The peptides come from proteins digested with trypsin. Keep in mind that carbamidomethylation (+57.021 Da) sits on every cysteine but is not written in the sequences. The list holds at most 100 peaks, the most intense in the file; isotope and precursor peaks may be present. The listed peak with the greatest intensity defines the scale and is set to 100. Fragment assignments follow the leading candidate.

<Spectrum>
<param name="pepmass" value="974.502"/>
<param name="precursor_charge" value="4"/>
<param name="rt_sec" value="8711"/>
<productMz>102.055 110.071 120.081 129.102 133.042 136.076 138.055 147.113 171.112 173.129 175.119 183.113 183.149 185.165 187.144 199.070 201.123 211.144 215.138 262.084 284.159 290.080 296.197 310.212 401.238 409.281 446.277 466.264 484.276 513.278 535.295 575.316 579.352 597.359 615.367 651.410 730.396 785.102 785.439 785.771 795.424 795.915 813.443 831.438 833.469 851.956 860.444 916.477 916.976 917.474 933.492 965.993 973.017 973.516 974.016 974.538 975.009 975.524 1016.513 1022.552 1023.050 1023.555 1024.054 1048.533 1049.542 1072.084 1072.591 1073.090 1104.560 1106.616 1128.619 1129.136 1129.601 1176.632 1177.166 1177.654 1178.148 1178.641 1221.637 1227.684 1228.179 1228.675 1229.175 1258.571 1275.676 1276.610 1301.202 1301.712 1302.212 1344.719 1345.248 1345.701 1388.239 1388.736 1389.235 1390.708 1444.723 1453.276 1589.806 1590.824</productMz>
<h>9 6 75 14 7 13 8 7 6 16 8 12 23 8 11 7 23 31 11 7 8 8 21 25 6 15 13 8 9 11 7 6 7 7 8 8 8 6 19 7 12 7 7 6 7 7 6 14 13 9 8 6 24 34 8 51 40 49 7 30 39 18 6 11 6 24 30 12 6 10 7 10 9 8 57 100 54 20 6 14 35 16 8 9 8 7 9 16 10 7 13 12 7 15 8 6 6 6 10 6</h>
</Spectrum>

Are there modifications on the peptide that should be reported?
No, none to report.

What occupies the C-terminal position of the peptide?
Lysine (K)

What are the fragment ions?
102.06 immonium E; 120.08 immonium F; 129.10 y_1-H2O; 133.04 immonium C(cam); 147.11 y_1; 173.13 a_2; 183.11 b_2-H2O; 183.15 int(PL-CO); 187.14 int(TL-CO); 201.12 b_2; 211.14 int(PL); 215.14 int(TL); 262.08 int(TC); 290.08 int(CE); 296.20 b_3-H2O; 310.21 int(PLV); 401.24 b_4; 409.28 int(PLVV); 446.28 y_3; 484.28 b_5-H2O; 575.32 y_4; 597.36 b_6-H2O; 615.37 b_6; 651.41 int(PLVVIE); 730.40 b_7; 785.10 y_20 3+; 795.42 y_13 2+; 813.44 b_8-H2O; 831.44 b_8; 851.96 y_14 2+; 916.48 y_15 2+; 916.98 y_15 2+ isotope; 917.47 y_15 2+ 2nd isotope; 933.49 y_7; 1022.55 y_17 2+; 1023.05 y_17 2+ isotope; 1023.56 y_17 2+ 2nd isotope; 1024.05 y_17 2+ 3rd isotope; 1048.53 y_8; 1049.54 y_8 isotope; 1072.08 y_18 2+; 1072.59 y_18 2+ isotope; 1073.09 y_18 2+ 2nd isotope; 1128.62 y_19 2+; 1176.63 y_9; 1177.17 y_20 2+; 1227.68 y_21 2+; 1228.18 y_21 2+ isotope; 1228.68 y_21 2+ 2nd isotope; 1229.18 y_21 2+ 3rd isotope; 1275.68 y_10; 1301.20 y_22 2+; 1301.71 y_22 2+ isotope; 1302.21 y_22 2+ 2nd isotope; 1344.72 y_23 2+; 1388.24 y_24 2+; 1388.74 y_24 2+ isotope; 1389.24 y_24 2+ 2nd isotope; 1390.71 y_11; 1589.81 y_13

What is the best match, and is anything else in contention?
VTLSTLDTCESSFTPLVVIELAQDVKDETKEWLK - high, 99%

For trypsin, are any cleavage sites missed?
The chain stayed uncut after K26 and K30, which makes 2.